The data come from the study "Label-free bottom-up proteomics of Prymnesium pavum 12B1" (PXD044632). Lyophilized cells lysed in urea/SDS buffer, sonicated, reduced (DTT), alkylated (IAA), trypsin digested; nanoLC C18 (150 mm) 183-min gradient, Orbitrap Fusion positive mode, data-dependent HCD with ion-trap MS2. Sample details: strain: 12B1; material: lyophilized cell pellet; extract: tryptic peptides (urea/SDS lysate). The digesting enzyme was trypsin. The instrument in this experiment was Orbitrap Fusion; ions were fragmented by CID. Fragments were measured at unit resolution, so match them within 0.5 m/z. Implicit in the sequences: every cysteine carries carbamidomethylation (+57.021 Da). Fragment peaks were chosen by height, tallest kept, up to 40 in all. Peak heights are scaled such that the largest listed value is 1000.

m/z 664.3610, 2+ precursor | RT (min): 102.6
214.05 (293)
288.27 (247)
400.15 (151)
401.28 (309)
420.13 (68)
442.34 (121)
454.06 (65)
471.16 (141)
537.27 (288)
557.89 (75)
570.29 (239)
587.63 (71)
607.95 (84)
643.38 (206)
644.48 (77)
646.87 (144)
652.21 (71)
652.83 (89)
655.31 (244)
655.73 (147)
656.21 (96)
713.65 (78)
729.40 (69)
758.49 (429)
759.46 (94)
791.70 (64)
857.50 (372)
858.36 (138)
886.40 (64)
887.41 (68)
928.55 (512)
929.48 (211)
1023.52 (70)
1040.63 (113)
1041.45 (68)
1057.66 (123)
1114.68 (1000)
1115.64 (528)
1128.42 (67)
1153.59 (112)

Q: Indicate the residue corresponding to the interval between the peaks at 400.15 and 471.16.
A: The spacing comes out at 71.01. That corresponds to alanine (A), residue mass 71.04.

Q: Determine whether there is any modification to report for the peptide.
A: No, there is none to report.

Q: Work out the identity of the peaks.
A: y2 288.27, y3 401.28, y5 643.38, y6 758.49, y7 857.50, y8 928.55, y9 1057.66, y10 1114.68, y10²⁺ 557.89, b2 214.05, b4 400.15, b5 471.16, b6 570.29, b11 1153.59, b5-NH3 454.06, b10-NH3 1023.52, b10 or y9-NH3 1040.63, precursor-H2O²⁺ 655.31, y5+i 644.48, y6+i 759.46, y7+i 858.36, y8+i 929.48, y10+i 1115.64

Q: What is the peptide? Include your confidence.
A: NVGEAVDELLLR (firm)